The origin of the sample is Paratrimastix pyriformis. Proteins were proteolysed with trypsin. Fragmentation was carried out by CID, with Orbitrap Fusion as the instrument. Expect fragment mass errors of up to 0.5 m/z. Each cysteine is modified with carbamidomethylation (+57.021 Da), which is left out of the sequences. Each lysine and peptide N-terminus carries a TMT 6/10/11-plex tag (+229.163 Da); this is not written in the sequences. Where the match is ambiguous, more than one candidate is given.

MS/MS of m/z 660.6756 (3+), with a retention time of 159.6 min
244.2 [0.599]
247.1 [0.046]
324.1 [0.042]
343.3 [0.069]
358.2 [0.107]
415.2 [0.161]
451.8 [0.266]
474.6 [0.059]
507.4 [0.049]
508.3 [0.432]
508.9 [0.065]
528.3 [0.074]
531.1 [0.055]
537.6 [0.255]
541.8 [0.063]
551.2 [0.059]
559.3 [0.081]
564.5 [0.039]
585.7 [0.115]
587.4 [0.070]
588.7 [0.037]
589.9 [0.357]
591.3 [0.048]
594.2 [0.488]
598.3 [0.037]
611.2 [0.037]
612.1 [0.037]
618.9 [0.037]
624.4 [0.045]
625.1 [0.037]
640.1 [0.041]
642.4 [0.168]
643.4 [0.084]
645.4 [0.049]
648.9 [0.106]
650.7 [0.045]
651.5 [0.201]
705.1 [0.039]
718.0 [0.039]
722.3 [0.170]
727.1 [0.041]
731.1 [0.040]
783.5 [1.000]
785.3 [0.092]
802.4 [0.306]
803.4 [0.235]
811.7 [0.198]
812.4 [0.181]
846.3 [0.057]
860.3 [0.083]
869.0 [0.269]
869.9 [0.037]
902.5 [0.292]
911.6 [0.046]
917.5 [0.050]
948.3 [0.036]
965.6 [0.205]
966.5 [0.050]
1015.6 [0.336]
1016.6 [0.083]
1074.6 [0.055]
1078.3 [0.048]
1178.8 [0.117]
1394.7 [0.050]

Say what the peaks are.
y2 +PQ at 244.2, y3 +N at 358.2, y4 +G at 415.2, y5 +I at 528.3, y6 +N at 642.4, y7 +C at 802.4, y8 +Y at 965.6, b1 +L at 343.3, b3 +PF at 587.4, b6 +SEV at 902.5, b6^2 at 451.8, b7 +I at 1015.6, b7^2 at 508.3, b8 +Y at 1178.8, b8^2 at 589.9, b10^2 +CN at 727.1, b11^2 +I at 783.5, b12^2 +G at 811.7, b13^2 +N at 869.0, b14^2 +P at 917.5, y6-H2O at 624.4, b10-H2O^2 at 718.0, a3 at 559.3, y7-NH3 or b5-H2O at 785.3, y6+i at 643.4, y8+i at 966.5, b7+i at 1016.6

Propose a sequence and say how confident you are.
LPFSEVIYCNIGNPQ, probability 99%

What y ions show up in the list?
y2, y3, y4, y5, y6, y7 and y8.

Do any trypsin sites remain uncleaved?
There are none.

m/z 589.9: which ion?
Peak at m/z 589.9, assigned b8^2: the first 8 residues (LPFSEVIY), charge 2+.

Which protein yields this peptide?
Alanine transaminase (PAPYR_3344, A0ABQ8UMD4), residues 44 to 58.